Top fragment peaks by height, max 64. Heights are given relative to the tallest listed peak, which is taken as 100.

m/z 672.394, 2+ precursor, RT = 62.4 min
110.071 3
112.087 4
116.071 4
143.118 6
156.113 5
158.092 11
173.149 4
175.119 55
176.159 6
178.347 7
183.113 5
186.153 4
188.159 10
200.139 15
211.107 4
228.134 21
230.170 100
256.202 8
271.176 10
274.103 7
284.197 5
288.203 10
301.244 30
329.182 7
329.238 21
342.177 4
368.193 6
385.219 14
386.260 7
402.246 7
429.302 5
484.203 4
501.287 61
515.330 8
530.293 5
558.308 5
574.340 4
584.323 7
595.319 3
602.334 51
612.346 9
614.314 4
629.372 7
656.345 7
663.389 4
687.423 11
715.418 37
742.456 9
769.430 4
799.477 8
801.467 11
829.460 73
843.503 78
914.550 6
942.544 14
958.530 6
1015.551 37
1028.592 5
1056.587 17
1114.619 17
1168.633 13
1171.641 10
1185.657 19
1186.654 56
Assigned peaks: 230.170 = tag ion; 843.503 = y7; 829.460 = b6; 501.287 = b3; 175.119 = y1; 602.334 = b4; 1015.551 = y9; 715.418 = b5; 301.244 = a1; 329.238 = b1; 228.134 = LN internal; 1056.587 = b8; 200.139 = LN-CO internal; 385.219 = y3-NH3; 942.544 = b7; 687.423 = a5; 158.092 = y1-NH3; 801.467 = a6; 271.176 = y2-NH3; 288.203 = y2; 742.456 = y6; 612.346 = y5-NH3; 515.330 = y4; 386.260 = b2; 274.103 = GDT internal; 329.182 = TLN internal; 584.323 = b4-H2O; 402.246 = y3; 629.372 = y5; 914.550 = a7; 958.530 = y8; 1028.592 = a8; 574.340 = a4; 342.177 = NLN internal; 663.389 = precursor-H2O 2+; 112.087 = immonium R-NH3
First choice: [TMT6plex]-VGDTLNLNLR [very high, 99%]
PTMs: a TMT 6/10/11-plex tag on the N-terminus | Formula: C55[13C]4H103N16[15N]O18 | Precursor neutral mass: 1342.773 Da | Order not shown by the fragments: none

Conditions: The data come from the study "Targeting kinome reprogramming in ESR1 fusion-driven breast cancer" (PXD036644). The study's record names Homo sapiens and Mus musculus. Recorded for this sample: material: patient-derived xenograft tumor; clinical group: ER-positive breast cancer; fraction: 05. Protease for the digest: trypsin. The mass spectrometer used was LTQ Orbitrap, with HCD as the fragmentation method.